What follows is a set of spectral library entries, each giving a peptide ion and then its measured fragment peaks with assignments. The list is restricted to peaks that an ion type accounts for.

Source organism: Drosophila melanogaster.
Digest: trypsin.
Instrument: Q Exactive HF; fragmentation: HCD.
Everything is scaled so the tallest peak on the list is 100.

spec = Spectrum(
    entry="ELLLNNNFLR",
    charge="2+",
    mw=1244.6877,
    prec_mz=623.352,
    peak_list=[(86.097,100,"immonium L/I"),(102.056,8,"a1"),(120.081,33,"immonium F"),(175.120,18,"y1"),(199.181,15,"internal-LL-CO"),(200.140,5,"internal-LN-CO"),(215.139,44,"a2"),(225.126,6,"b2-H2O"),(227.176,10,"internal-LL"),(228.135,5,"internal-LN"),(233.165,7,"internal-FL-CO"),(243.134,48,"b2"),(261.160,6,"internal-FL"),(288.202,6,"y2"),(338.209,7,"b3-H2O"),(356.218,10,"b3"),(435.275,6,"y3"),(549.313,9,"y4"),(663.361,20,"y5"),(760.380,12,"y6-NH3"),(777.401,83,"y6"),(873.466,8,"y7-NH3"),(890.487,65,"y7"),(986.542,6,"y8-NH3"),(1003.574,36,"y8")]
)
Confidence: high

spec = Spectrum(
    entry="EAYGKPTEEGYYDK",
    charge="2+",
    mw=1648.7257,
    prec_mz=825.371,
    peak_list=[(129.103,29,"y1-H2O"),(136.076,18,"immonium Y"),(147.113,6,"y1"),(173.093,4,"a2"),(186.124,20,"internal-GK"),(201.088,7,"b2"),(262.141,8,"y2"),(349.189,11,"internal-YGK"),(425.205,7,"y3"),(549.269,5,"b5"),(551.239,5,"y9²⁺"),(588.268,5,"y4"),(645.288,6,"y5"),(816.370,10,"p-H2O²⁺"),(1083.468,9,"y9-H2O"),(1101.477,100,"y9"),(1286.610,9,"y11")]
)
Confidence: high

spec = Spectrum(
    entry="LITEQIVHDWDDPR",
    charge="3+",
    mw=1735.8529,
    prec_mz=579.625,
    peak_list=[(159.092,1,"immonium W"),(175.120,10,"y1"),(197.129,1,"internal-IT-H2O"),(199.181,35,"a2"),(203.103,3,"internal-TE-CO"),(215.139,2,"internal-IT"),(227.176,8,"b2"),(231.098,3,"internal-TE"),(253.094,2,"internal-HD"),(254.161,2,"y2-H2O"),(255.146,3,"y2-NH3"),(272.172,100,"y2"),(352.163,1,"internal-VHD"),(359.157,7,"internal-TEQ"),(387.201,1,"y3"),(472.241,5,"internal-ITEQ"),(688.304,3,"y5"),(705.338,1,"y11²⁺"),(755.854,3,"y12²⁺"),(803.332,3,"y6"),(940.392,6,"y7"),(1039.464,5,"y8"),(1152.540,2,"y9")]
)
Confidence: high

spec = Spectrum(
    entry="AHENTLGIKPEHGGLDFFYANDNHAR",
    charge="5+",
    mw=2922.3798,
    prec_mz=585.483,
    peak_list=[(209.104,60,"b2"),(235.108,17,"internal-YA"),(246.156,21,"y2"),(338.147,19,"b3"),(383.213,16,"y3"),(399.187,24,"y7²⁺"),(480.720,33,"y8²⁺"),(497.258,36,"y4"),(535.229,18,"b5-H2O"),(553.237,45,"b5"),(554.252,27,"y9²⁺"),(557.281,43,"b16³⁺"),(606.305,66,"b17³⁺"),(612.286,35,"y5"),(627.787,14,"y10²⁺"),(666.323,13,"b6"),(706.316,20,"b7-NH3"),(709.306,18,"y6-NH3"),(726.330,100,"y6"),(734.359,39,"y19³⁺"),(780.342,19,"y7-NH3"),(797.367,97,"y7"),(835.428,36,"b16²⁺"),(908.952,30,"b17²⁺"),(943.409,16,"y8-NH3"),(960.435,71,"y8"),(982.496,26,"b18²⁺"),(1107.492,20,"y9")]
)
Confidence: high

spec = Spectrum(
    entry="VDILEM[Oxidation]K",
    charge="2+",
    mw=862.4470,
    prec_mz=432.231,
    peak_list=[(72.082,100,"immonium V"),(84.082,8,"immonium K-NH3"),(86.097,62,"immonium L/I"),(129.103,11,"y1-H2O"),(130.087,5,"y1-NH3"),(147.113,7,"y1"),(187.108,24,"a2"),(199.181,4,"internal-IL-CO"),(201.125,5,"internal-DI-CO"),(215.103,23,"b2"),(227.178,3,"internal-IL"),(229.119,4,"internal-DI"),(230.150,8,"y2-CH4SO"),(243.135,4,"internal-LE"),(294.149,11,"y2"),(405.181,10,"y3-H2O"),(423.192,11,"y3"),(472.279,12,"y4-CH4SO"),(536.279,23,"y4"),(585.364,11,"y5-CH4SO"),(649.363,12,"y5"),(700.390,11,"y6-CH4SO"),(764.391,10,"y6")]
)
Confidence: high

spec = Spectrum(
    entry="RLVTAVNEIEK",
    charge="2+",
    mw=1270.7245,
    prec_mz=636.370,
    peak_list=[(102.056,16,"immonium E"),(129.102,16,"y1-H2O"),(130.086,9,"y1-NH3"),(147.113,34,"y1"),(244.092,14,"internal-NE"),(258.145,37,"y2-H2O"),(276.156,31,"y2"),(389.238,11,"y3"),(541.352,17,"b5"),(627.858,20,"p-NH3²⁺"),(632.321,10,"y5"),(640.412,31,"b6"),(754.457,28,"b7"),(855.499,21,"a8"),(883.502,100,"b8"),(968.589,13,"a9"),(996.584,46,"b9"),(1125.623,54,"b10")]
)
Confidence: high